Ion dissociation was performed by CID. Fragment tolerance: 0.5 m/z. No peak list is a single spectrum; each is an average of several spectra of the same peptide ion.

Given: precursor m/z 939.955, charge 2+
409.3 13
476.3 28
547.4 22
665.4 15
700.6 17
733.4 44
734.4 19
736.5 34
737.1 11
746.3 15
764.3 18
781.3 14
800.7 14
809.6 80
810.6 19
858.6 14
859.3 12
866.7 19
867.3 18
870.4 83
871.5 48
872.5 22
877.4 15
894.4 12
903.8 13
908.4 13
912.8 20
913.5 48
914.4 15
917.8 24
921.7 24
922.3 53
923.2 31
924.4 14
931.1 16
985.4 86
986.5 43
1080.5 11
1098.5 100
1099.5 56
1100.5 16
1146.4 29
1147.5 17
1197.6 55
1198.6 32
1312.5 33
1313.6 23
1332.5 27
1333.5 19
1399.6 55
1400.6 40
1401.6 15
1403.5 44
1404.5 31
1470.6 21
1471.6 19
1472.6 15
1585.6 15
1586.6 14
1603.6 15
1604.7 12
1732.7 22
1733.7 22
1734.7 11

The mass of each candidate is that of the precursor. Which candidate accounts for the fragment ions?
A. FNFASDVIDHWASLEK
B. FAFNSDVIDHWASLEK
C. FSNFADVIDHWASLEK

Final answer: A, FNFASDVIDHWASLEK. For the b and y ions, the match counts are 22 for A, 19 for B and 17 for C.

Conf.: 99%
Fragment assignments:
476.3  y4
733.4  y6
734.4  y6 iso1
764.3  b7-NH3
781.3  b7
809.6  y14^2
870.4  y7
871.5  y7 iso1
877.4  b8-NH3
894.4  b8
931.1  precursor-H2O^2
985.4  y8
986.5  y8 iso1
1080.5  y9-H2O
1098.5  y9
1099.5  y9 iso1
1146.4  b10
1147.5  b10 iso1
1197.6  y10
1198.6  y10 iso1
1312.5  y11
1313.6  y11 iso1
1332.5  b11
1333.5  b11 iso1
1399.6  y12
1400.6  y12 iso1
1403.5  b12
1404.5  b12 iso1
1470.6  y13
1471.6  y13 iso1
1585.6  b14-H2O
1586.6  b14-H2O iso1
1603.6  b14
1604.7  b14 iso1
1732.7  b15
1733.7  b15 iso1